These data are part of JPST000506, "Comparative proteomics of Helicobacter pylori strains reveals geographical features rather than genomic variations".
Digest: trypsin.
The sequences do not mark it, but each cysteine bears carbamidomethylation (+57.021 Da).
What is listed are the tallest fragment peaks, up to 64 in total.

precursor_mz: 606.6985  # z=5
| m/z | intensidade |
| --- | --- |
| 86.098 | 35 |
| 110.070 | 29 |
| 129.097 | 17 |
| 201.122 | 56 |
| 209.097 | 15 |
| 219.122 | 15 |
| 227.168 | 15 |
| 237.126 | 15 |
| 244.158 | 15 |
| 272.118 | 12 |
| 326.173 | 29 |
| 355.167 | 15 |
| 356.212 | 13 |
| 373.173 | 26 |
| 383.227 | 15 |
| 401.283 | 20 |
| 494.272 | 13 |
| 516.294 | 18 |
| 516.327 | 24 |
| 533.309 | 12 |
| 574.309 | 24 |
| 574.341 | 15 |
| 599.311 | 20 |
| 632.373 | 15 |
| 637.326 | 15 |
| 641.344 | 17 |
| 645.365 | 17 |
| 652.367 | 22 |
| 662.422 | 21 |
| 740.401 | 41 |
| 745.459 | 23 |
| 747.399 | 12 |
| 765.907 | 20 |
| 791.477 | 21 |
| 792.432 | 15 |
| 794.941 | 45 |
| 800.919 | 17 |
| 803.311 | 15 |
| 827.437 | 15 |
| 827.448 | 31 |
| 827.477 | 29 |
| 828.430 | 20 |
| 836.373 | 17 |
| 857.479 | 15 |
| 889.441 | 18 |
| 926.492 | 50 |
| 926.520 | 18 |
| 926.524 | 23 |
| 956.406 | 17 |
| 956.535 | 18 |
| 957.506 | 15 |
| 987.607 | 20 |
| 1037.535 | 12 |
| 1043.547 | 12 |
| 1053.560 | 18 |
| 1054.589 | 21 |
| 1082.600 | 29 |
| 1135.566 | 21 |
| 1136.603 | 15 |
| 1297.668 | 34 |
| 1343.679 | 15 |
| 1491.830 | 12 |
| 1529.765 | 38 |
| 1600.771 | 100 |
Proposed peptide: (-17.03)-QILVHADEFVHAGEAMTDGVVSSHDILR (prob. 90%)
Elemental formula: C132H205N37O43S; Precursor error: -5.0 ppm; Protein: Bifunctional DNA-directed RNA polymerase subunit beta-beta' (rpoBC, Q9ZK23); Position in protein: 2705-2732; Taxon: Helicobacter pylori; Neutral mass: 3028.456 Da; Stretches of unproven order: Q1-H5, D7-E8, F9-V10, H11-A12, G13-E14, M16-T17, G19-V20, S23-D25, I26-R28
Peak identities:
| m/z | ion |
|---|---|
| 401.28 | y3+ |
| 740.40 | y6+ |
| 827.44 | y7+ |
| 926.49 | y8+ |
| 1082.60 | y10+ |
| 599.31 | y11++ |
| 574.34 | b5+ |
| 645.37 | b6+ |
| 889.44 | b8+ |
| 1135.57 | b10+ |
| 1343.68 | b12+ |
| 1529.77 | b14+ |
| 1600.77 | b15+ |
| 373.17 | internal TDGV |
| 86.10 | immonium L/I |
| 110.07 | immonium H |